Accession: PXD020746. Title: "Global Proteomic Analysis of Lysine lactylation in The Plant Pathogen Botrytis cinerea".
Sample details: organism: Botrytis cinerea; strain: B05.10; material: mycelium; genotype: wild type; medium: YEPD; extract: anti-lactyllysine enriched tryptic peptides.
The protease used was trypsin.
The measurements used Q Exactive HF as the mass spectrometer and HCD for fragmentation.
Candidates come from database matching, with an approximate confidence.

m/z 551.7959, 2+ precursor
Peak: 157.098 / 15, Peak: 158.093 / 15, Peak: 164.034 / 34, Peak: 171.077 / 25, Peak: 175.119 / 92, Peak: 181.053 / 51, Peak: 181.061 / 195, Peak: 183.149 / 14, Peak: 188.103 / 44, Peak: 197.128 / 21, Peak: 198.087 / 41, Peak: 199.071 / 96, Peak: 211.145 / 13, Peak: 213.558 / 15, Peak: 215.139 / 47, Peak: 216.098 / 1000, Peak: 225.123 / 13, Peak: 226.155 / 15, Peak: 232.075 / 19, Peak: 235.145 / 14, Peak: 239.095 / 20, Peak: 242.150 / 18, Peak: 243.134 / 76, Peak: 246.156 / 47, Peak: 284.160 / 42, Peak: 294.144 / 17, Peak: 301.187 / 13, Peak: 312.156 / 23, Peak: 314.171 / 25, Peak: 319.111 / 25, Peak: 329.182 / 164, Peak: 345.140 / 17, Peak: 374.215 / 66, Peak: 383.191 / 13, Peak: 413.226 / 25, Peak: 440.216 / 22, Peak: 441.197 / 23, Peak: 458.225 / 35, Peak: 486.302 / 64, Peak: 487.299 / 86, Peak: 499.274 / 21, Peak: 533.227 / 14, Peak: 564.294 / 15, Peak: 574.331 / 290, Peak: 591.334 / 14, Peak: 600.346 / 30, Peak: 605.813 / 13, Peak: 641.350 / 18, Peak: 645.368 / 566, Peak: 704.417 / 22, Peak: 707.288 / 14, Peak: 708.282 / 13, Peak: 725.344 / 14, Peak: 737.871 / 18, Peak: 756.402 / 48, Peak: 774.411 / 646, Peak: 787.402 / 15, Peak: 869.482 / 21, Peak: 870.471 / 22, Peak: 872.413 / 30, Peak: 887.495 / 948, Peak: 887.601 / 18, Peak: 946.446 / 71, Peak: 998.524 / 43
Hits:
- SQLEASIQAR (confident, 99%)
Mods: none | Calculated monoisotopic mass: 1101.5778 Da | Intensity explained: 82% | Backbone bonds with an ion: 8 of 9 | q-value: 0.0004 | Observed mass: 1101.577 Da | Order taken from the database: S1-Q2
Ions assigned: y1 +R (175.119), y2 +A (246.156), y3 +Q (374.215), y4 +I (487.299), y5 +S (574.331), y6 +A (645.368), y7 +E (774.411), y8 +L (887.495), b2 +SQ (216.098), b3 +L (329.182), b4 +E (458.225), y1-NH3 (158.093), y7-H2O (756.402), y8-H2O (869.482), y8-NH3 (870.471), y9-NH3 (998.524), y9-H2O++ (499.274), b2-H2O (198.087), b2-NH3 (199.071), b3-NH3 (312.156), b4-H2O (440.216), b4-NH3 (441.197), a2 (188.103), a3 (301.187), LE-CO internal (215.139), LE-H2O internal (225.123), QL internal (242.150), LE internal (243.134), LEA internal (314.171)